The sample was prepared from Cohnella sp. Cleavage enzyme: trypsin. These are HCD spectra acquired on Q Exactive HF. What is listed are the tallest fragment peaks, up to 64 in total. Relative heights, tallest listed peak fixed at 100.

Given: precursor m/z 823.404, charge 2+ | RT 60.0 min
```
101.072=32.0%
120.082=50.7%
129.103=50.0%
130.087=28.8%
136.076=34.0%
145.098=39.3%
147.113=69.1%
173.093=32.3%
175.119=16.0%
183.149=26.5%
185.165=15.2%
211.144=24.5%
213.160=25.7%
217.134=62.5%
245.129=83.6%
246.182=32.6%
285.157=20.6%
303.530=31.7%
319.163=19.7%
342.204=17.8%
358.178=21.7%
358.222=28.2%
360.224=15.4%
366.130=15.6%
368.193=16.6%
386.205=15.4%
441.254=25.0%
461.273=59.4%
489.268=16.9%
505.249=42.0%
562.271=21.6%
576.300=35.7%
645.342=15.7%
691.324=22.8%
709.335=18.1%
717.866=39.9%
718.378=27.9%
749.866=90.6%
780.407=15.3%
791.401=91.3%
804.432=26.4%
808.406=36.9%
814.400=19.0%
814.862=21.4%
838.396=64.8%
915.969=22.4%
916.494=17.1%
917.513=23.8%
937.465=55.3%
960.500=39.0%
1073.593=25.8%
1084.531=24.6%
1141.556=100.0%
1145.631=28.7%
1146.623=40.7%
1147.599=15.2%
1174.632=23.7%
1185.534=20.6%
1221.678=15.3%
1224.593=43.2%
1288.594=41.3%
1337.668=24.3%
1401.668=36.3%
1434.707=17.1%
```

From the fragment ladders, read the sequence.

The precursor is at m/z 823.404, its charge is 2+, and its neutral mass is 1644.793 Da.

Here is the y series, read from the C-terminus and starting from water plus a proton (19.018):
y1 147.113: +128.095 = K
y2 246.182: +99.069 = V
y3 360.224: +114.042 = N
y4 461.273: +101.049 = T
y5 576.300: +115.027 = D
y6 691.324: +115.024 = D
y7 838.396: +147.072 = F
y8 937.465: +99.069 = V
y9 1084.531: +147.066 = F
y10 1141.556: +57.025 = G
y11 1288.594: +147.038 = M(+15.99)
y12 1401.668: +113.074 = L/I
Interval from the last y ion to the full peptide (MH+): 244.13 = a gap that could be F + P, or L/I + M

The b ladder begins at 1.007 (a proton) and is read from the N-terminus:
b2 245.129: +244.122 = a gap that could be F + P, or L/I + M
b4 505.249: +260.120 = a gap that could be L/I + M(+15.99), or P + Y
b5 562.271: +57.022 = G
b6 709.335: +147.064 = F
b7 808.406: +99.071 = V
b 1185.534: +377.128 = residues not identified by this step

Sequence with mass gaps: [gap 244.122]LM[Oxidation]GFVFDDTNVK. L = Leu or Ile.

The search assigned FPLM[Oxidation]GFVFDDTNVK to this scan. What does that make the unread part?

244.122: FP, 244.121 by calculation
Whole peptide: calculated 1644.786 Da, measured 1644.793.

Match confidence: 0.99
Peak labels: 120.082 is immonium F; 129.103 is y1-H2O+; 130.087 is y1-NH3+; 147.113 is y1+; 183.149 is internal PL-CO; 211.144 is internal PL; 217.134 is a2+; 245.129 is b2+; 246.182 is y2+; 358.178 is internal PLM[Oxidation]; 360.224 is y3+; 461.273 is y4+; 505.249 is b4+; 562.271 is b5+; 576.300 is y5+; 645.342 is b6-CH4SO+; 691.324 is y6+; 709.335 is b6+; 717.866 is y13-CH4SO++; 749.866 is y13++; 791.401 is prec-CH4SO++; 808.406 is b7+; 814.400 is prec-H2O++; 838.396 is y7+; 937.465 is y8+; 1084.531 is y9+; 1141.556 is y10+; 1185.534 is b10+; 1224.593 is y11-CH4SO+; 1288.594 is y11+; 1337.668 is y12-CH4SO+; 1401.668 is y12+
Likely interfering peptide: VLEMTIEELDLSVR, 2+, precursor 823.94. Ions: 175.119 is y1+; 213.160 is b2+; 342.204 is b3+; 960.500 is y8+; 1073.593 is y9+; 1174.632 is y10+